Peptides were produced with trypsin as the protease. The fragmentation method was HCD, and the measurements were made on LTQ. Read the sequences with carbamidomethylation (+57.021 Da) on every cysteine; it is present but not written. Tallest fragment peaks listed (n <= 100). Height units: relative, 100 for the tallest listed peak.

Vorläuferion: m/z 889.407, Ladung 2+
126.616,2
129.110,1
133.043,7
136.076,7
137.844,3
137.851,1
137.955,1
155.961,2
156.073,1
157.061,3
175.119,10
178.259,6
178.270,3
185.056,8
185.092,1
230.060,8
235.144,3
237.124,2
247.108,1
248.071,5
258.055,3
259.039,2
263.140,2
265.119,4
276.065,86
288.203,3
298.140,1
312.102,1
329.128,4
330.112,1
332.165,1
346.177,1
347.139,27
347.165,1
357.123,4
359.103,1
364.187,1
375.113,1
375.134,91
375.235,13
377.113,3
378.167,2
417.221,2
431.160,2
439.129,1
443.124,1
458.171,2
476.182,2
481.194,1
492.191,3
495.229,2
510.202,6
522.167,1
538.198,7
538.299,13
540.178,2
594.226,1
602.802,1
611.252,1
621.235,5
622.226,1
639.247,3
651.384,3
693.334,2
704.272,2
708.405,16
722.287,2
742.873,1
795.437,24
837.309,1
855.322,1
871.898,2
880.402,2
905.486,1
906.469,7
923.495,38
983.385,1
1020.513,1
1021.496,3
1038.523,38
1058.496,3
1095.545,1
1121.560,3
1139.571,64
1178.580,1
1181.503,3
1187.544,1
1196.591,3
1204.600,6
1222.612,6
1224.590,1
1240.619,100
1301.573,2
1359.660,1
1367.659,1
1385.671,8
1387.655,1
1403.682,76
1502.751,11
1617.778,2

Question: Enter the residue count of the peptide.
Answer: 15 residues in total.

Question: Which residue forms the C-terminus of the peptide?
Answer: It is arginine (R).

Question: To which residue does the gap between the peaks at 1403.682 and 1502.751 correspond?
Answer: The spacing of 99.069 matches valine (V), whose residue mass is 99.068.

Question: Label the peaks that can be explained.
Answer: [(175.119, "y1 +R"), (288.203, "y2 +L"), (375.235, "y3 +S"), (538.299, "y4 +Y"), (651.384, "y5 +L"), (708.405, "y6 +G"), (795.437, "y7 +S"), (923.495, "y8 +Q"), (1038.523, "y9 +D"), (1139.571, "y10 +T"), (1240.619, "y11 +T"), (1403.682, "y12 +Y"), (1502.751, "y13 +V"), (1617.778, "y14 +D"), (276.065, "b2 +CD"), (375.134, "b3 +V"), (538.198, "b4 +Y"), (639.247, "b5 +T"), (855.322, "b7 +TD"), (983.385, "b8 +Q"), (905.486, "y8-H2O"), (906.469, "y8-NH3"), (1020.513, "y9-H2O"), (1021.496, "y9-NH3"), (1121.560, "y10-H2O"), (1222.612, "y11-H2O"), (1385.671, "y12-H2O"), (693.334, "y12-H2O++"), (742.873, "y13-H2O++"), (258.055, "b2-H2O"), (357.123, "b3-H2O"), (621.235, "b5-H2O"), (722.287, "b6-H2O"), (837.309, "b7-H2O"), (133.043, "a1"), (248.071, "a2"), (347.139, "a3"), (510.202, "a4"), (611.252, "a5"), (880.402, "prec-H2O++"), (235.144, "int VY-CO"), (237.124, "int YT-CO"), (247.108, "int YT-H2O"), (263.140, "int VY"), (265.119, "int YT"), (346.177, "int VYT-H2O"), (364.187, "int VYT"), (378.167, "int DVY"), (481.194, "int YTTD"), (136.076, "imm(Y)")]

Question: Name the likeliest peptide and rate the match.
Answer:
1. CDVYTTDQSGLYSLR - 99%

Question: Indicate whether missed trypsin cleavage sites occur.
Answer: No site was missed.

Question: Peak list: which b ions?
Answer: b2, b3, b4, b5, b7 and b8.